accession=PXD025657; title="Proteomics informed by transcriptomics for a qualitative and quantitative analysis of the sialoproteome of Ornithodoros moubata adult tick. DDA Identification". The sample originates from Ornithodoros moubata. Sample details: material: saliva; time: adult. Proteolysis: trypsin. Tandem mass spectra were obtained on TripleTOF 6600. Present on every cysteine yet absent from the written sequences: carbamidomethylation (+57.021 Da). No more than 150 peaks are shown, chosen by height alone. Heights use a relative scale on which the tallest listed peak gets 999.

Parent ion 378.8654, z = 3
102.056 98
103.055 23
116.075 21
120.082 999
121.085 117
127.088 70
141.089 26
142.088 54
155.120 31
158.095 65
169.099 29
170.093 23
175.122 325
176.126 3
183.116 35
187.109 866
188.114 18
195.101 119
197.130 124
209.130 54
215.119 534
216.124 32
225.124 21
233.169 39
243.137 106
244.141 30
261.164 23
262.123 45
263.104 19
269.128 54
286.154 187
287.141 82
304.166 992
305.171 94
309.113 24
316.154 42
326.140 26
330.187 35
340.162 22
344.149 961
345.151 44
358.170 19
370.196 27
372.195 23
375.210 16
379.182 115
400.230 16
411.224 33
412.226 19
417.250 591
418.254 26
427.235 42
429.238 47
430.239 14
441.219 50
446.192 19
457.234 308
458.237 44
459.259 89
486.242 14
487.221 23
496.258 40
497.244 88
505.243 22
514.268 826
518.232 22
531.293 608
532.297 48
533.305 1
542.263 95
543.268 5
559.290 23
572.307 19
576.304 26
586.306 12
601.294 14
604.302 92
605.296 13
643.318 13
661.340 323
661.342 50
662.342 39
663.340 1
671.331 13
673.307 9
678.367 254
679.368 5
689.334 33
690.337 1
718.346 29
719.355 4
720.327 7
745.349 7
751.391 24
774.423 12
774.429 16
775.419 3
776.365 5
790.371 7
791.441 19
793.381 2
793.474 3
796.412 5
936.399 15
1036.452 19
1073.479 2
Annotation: 175.122: y1+, 304.166: y2+, 417.250: y3+, 209.130: y3++, 531.293: y4+, 678.367: y5+, 791.441: y6+, 344.149: b3+, 457.234: b4+, 604.302: b5+, 718.346: b6+, 158.095: y1-NH3+, 286.154: y2-H2O+, 287.141: y2-NH3+, 400.230: y3-NH3+, 514.268: y4-NH3+, 661.340: y5-NH3+, 774.423: y6-NH3+, 326.140: b3-H2O+, 187.109: a2+, 316.154: a3+, 429.238: a4+, 225.124: internal EL-H2O, 233.169: internal LF-CO, 243.137: internal EL, 261.164: internal LF, 262.123: internal FN, 102.056: Imm-E, 120.082: Imm-F, 121.085: Imm-F iso1, 176.126: y1+ iso1, 188.114: a2+ iso1, 244.141: internal EL iso1, 305.171: y2+ iso1, 345.151: b3+ iso1, 418.254: y3+ iso1, 430.239: a4+ iso1, 458.237: b4+ iso1, 532.297: y4+ iso1, 662.342: y5-NH3+ iso1, 663.340: y5-NH3+ iso2, 679.368: y5+ iso1, 719.355: b6+ iso1, 775.419: y6-NH3+ iso1
Likeliest peptide: DVELFNIER - almost certain
Chemical formula: C50H79N13O17
Calculated mass: 1133.5717 Da
Precursor mass error: +2.4 ppm
Intensity explained: 78%
Backbone bonds with an ion: 6 of 8
From protein: Vitellogenin-1 (A0A1Z5LIL2)
Position in protein: 1053-1061
Organism: Ornithodoros moubata